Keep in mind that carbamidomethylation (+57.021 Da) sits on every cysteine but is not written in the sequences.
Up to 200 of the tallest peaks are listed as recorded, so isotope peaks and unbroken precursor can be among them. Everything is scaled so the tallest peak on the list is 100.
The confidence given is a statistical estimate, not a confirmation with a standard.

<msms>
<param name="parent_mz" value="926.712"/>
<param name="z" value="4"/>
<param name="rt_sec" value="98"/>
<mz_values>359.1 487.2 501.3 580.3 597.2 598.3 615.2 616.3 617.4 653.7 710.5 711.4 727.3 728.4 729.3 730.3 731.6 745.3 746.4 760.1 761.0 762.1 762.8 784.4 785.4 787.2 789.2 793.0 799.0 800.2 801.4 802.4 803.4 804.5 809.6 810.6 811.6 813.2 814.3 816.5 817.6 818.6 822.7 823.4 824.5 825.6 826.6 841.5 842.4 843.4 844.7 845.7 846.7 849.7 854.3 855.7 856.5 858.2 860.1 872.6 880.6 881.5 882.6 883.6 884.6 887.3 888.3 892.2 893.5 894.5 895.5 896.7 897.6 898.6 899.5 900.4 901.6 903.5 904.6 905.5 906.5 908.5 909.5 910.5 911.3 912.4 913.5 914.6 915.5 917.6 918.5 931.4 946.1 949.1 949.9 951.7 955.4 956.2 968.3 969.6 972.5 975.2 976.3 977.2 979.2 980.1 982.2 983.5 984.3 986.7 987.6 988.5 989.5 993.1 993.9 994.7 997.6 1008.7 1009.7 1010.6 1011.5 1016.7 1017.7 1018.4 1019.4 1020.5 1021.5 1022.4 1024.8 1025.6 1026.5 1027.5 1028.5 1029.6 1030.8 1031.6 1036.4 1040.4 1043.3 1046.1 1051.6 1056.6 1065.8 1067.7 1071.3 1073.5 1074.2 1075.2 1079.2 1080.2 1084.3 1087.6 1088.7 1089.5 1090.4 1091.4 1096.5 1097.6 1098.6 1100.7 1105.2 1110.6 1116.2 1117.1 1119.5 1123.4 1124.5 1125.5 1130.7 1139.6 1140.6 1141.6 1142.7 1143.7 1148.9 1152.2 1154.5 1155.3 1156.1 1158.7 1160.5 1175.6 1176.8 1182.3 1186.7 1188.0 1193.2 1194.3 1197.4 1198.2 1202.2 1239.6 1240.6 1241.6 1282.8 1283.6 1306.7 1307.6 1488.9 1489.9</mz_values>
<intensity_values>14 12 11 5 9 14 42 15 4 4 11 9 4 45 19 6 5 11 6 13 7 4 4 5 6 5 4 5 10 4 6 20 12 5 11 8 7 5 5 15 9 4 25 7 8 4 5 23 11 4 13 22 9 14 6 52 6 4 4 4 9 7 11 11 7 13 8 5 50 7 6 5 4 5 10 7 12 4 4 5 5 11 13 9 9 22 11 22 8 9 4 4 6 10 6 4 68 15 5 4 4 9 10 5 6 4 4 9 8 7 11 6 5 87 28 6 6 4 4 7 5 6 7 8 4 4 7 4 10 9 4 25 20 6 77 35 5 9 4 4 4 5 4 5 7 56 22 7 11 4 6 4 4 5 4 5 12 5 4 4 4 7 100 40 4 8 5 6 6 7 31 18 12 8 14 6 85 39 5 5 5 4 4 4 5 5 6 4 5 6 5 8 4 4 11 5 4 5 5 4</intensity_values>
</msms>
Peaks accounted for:
y3+: 359.1
y4+: 487.2
y5+: 615.2
y6+: 728.4
y7+: 841.5
y8+: 912.4
y9+: 1027.5
y10+: 1140.6
y11+: 1239.6
b7+: 802.4
b18++: 976.3
b20++: 1096.5
b24++: 1282.8
b24+++: 855.7
b27+++: 955.4
b28+++: 993.1
b29+++: 1030.8
b30+++: 1073.5
b31+++: 1116.2
b32+++: 1154.5
y5-H2O+: 597.2
y5-NH3+: 598.3
b17-H2O++: 909.5
y29+++ or b19++: 1040.4
y5+ 13C: 616.3
y6+ 13C: 729.3
b7+ 13C: 803.4
y7+ 13C: 842.4
y8+ 13C: 913.5
y9+ 13C: 1028.5
y10+ 13C: 1141.6
y11+ 13C: 1240.6
Best match: HLFTSESVSEGHPDKIADQISDAVLDAILQQDPK
Conf.: near certain
Modifications: none | Molecular formula: C161H255N43O57 | Calculated mass: 3702.8377 Da | Backbone bonds with an ion: 13 of 33

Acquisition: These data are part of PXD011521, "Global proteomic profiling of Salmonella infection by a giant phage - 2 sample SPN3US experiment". Peptides were produced with trypsin as the protease. Measurements were performed with LTQ Orbitrap Velos as the instrument. Fragment tolerance: 0.5 m/z.